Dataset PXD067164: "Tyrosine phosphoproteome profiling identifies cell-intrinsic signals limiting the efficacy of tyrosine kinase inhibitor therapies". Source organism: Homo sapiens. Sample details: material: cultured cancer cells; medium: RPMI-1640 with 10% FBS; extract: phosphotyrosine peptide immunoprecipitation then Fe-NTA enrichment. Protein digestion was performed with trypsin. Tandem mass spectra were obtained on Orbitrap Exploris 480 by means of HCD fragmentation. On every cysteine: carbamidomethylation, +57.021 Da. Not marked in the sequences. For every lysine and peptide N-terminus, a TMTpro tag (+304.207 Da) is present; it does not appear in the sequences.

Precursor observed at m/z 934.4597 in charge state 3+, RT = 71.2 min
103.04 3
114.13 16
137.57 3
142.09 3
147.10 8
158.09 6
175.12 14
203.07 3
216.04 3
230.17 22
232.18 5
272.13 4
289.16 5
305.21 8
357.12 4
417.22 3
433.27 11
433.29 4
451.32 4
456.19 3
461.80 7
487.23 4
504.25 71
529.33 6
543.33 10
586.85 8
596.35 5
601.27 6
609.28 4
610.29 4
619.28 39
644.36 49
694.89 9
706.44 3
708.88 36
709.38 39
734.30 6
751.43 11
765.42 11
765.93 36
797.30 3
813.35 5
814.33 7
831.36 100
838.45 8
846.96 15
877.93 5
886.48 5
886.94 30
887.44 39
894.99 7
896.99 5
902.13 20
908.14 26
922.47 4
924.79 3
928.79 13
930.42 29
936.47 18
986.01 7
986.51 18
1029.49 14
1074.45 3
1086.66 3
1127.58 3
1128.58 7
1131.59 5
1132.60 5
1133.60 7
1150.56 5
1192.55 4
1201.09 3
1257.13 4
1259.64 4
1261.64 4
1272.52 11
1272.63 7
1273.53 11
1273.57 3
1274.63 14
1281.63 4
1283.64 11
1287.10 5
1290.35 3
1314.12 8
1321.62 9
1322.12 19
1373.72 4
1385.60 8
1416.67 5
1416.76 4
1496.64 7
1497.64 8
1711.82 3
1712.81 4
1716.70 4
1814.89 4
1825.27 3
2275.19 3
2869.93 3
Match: QKGYSDEIY(+79.97)VVPDDSQNR [confident, 99%]
Precursor mass error: +0.2 ppm | Protein match: Rho GTPase-activating protein 5 (ARHGAP5, Q13017) | Protein positions: 1101-1118 | Species: Homo sapiens | Observed mass: 2800.357 Da
Annotated peaks: 175.12 -> y1, 289.16 -> y2, 417.22 -> y3, 504.25 -> y4, 619.28 -> y5, 734.30 -> y6, 831.36 -> y7, 930.42 -> y8, 1029.49 -> y9, 1272.52 -> y10, 1385.60 -> y11, 1716.70 -> y14, 433.27 -> b1, 433.29 -> b2^2, 461.80 -> b3^2, 543.33 -> b4^2, 586.85 -> b5^2, 644.36 -> b6^2, 1416.76 -> b7, 708.88 -> b7^2, 765.42 -> b8^2, 886.94 -> b9^2, 936.47 -> b10^2, 986.01 -> b11^2, 1314.12 -> b17^2, 158.09 -> y1-NH3, 272.13 -> y2-NH3, 487.23 -> y4-NH3, 601.27 -> y5-H2O, 813.35 -> y7-H2O, 814.33 -> y7-NH3, 1496.64 -> y12-H2O, 877.93 -> b9-H2O^2, 928.79 -> precursor-NH3^3, 203.07 -> internal SD, 357.12 -> internal IY(+79.97), 456.19 -> internal IY(+79.97)V, 216.04 -> immonium Y(ph), 305.21 -> intact tag, 709.38 -> b7^2+i, 887.44 -> b9^2+i, 1273.53 -> y10+i, 1497.64 -> y12-H2O+i